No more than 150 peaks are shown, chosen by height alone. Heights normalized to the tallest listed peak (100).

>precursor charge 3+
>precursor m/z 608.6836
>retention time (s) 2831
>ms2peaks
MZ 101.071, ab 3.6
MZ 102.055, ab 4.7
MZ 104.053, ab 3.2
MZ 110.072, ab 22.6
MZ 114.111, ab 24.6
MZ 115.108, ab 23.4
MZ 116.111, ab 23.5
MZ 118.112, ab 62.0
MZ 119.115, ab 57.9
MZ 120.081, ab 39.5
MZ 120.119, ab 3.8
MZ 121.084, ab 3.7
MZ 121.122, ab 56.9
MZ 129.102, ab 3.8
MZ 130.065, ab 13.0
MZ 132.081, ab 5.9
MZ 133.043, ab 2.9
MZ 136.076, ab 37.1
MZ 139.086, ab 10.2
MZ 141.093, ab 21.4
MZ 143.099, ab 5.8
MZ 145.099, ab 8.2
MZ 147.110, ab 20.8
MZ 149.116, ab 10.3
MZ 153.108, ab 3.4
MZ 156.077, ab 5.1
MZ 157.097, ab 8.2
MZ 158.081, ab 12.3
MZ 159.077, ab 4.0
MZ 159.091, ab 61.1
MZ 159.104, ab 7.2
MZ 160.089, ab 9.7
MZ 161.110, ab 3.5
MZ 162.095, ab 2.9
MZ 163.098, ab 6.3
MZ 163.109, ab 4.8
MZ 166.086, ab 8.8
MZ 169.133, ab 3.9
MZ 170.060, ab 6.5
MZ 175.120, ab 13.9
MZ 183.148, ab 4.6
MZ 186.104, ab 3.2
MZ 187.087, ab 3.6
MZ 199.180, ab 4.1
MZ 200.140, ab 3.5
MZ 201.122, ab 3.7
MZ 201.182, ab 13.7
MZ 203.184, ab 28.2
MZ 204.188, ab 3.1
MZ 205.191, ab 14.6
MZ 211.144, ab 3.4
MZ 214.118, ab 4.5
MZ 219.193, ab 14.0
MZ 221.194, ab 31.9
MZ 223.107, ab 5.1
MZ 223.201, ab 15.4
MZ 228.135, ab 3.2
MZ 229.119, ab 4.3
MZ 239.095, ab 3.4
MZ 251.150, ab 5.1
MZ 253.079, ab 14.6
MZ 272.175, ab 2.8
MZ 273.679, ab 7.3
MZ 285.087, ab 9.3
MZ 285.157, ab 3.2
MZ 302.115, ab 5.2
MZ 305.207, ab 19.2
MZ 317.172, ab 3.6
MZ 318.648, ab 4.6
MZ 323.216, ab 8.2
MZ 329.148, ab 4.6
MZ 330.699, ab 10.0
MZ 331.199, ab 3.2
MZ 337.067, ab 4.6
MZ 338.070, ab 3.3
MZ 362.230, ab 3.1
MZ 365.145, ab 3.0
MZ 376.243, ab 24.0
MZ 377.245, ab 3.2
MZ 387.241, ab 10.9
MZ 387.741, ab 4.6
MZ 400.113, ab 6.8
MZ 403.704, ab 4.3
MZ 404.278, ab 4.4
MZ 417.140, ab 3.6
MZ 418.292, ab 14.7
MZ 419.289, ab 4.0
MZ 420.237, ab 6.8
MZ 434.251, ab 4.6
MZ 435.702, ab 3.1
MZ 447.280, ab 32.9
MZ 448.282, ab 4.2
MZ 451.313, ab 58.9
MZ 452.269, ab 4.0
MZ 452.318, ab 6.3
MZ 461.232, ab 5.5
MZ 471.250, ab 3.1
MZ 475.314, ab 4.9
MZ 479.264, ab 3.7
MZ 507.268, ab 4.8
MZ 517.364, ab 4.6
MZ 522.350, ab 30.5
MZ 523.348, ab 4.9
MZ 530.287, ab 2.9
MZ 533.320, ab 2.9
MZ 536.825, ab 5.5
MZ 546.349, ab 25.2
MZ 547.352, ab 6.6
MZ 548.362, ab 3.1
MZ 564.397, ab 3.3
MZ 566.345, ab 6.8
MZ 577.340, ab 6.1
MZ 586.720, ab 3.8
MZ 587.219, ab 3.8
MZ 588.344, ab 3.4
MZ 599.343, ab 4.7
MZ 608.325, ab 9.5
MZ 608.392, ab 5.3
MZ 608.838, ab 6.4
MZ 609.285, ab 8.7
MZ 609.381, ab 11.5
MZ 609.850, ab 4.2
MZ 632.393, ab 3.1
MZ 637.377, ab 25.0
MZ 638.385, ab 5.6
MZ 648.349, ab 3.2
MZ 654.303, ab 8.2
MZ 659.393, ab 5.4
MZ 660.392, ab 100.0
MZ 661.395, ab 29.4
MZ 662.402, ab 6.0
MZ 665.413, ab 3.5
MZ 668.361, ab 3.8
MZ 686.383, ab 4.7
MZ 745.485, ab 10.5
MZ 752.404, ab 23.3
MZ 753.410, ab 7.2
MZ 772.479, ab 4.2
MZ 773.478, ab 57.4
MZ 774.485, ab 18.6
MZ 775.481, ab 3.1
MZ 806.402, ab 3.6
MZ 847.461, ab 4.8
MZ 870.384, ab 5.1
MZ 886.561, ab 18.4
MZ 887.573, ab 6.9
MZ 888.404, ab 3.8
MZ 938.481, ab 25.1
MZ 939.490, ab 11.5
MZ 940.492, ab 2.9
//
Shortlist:
1) (+304.21)-AAVNLIWDDAK(+304.21)	very strong, 99%
PTMs: an iTRAQ 8-plex tag on the N-terminus and an iTRAQ 8-plex tag on K11; Chemical formula: C69[13C]14H134N20[15N]2O23; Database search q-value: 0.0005; Organism: Penaeus vannamei; Residues whose order the peaks leave open: none
Peak labels: 114.111 [tag reporter]; 115.108 [tag reporter]; 116.111 [tag reporter]; 118.112 [tag reporter]; 119.115 [tag reporter]; 120.119 [tag reporter]; 121.122 [tag reporter]; 159.091 [immonium W]; 214.118 [internal-VN]; 305.207 [cleaved tag]; 376.243 [b1]; 377.245 [b1 M+1]; 417.140 [internal-WDD]; 419.289 [a2]; 447.280 [b2]; 448.282 [b2 M+1]; 451.313 [y1]; 452.318 [y1 M+1]; 461.232 [y5-NH3(2+)]; 522.350 [y2]; 523.348 [y2 M+1]; 546.349 [b3]; 547.352 [b3 M+1]; 637.377 [y3]; 638.385 [y3 M+1]; 660.392 [b4]; 661.395 [b4 M+1]; 662.402 [b4 M+2]; 745.485 [a5]; 752.404 [y4]; 753.410 [y4 M+1]; 773.478 [b5]; 774.485 [b5 M+1]; 775.481 [b5 M+2]; 886.561 [b6]; 938.481 [y5]; 939.490 [y5 M+1]; 940.492 [y5 M+2]

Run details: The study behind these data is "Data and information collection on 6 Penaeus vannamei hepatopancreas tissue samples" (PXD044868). Source organism: Penaeus vannamei. Sample details: material: hepatopancreas; treatment: white spot syndrome virus infection; time: 12 h post infection. Enzyme: trypsin. Instrument of acquisition: Q Exactive HF.